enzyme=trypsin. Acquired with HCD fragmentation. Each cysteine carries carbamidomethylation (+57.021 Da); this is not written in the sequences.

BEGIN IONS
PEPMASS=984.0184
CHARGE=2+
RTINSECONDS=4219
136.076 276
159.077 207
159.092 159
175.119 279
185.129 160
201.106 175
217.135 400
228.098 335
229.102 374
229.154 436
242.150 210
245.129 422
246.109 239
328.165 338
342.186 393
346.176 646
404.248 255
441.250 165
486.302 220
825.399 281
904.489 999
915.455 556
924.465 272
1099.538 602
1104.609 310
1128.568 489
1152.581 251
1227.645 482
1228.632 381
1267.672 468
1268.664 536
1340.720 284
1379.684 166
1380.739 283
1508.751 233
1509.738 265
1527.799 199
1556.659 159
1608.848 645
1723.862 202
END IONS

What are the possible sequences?
SASLPMIYSLPTGYPLTR
Probability: 0.99

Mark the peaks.
Y immonium 136.08 | b2 159.08 | y1 175.12 | b3-H2O 228.10 | b3 246.11 | internal LPM 342.19 | y4 486.30 | y8 904.49 | y10 1104.61 | y11 1267.67 | y14 1608.85

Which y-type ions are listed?
y1, y4, y8, y10, y11 and y14.

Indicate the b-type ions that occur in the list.
b2 and b3.

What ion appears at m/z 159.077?
m/z 159.077: b2, the first 2 residues (SA), charge 1+.